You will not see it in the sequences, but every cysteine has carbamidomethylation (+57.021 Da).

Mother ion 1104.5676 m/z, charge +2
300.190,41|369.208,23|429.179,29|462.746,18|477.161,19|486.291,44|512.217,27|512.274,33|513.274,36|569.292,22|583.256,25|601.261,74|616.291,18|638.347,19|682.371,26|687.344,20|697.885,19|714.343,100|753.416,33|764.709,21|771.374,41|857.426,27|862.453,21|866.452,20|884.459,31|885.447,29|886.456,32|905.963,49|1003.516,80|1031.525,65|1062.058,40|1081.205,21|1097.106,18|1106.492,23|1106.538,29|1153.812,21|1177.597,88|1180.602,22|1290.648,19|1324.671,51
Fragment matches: y8 = 866.452, y11 +PDV = 1177.597, y12 +F = 1324.671, y19^2+ = 1003.516, b4 = 429.179, b6 +TA = 601.261, b7 +I = 714.343, b8 +G = 771.374, b9 +L = 884.459, b10 +F = 1031.525, b5-18 = 512.217, b6-18 = 583.256, PETAI internal = 512.274, PETAIG internal = 569.292
Possible sequences:
* AMPETAIGLFPDVGGGYFLPR (0.90)
Modified residues: none; Error: +5.5 ppm; Cleavages seen: 8 of 20; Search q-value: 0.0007; Species: Homo sapiens; Observed mass: 2207.121 Da

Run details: This sample is of Homo sapiens origin. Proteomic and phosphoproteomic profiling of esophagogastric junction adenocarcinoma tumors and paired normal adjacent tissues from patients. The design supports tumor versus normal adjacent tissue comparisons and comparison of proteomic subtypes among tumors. The sample: material: esophagogastric junction tissue. Proteolysis: trypsin. The measurements were made on autoflex.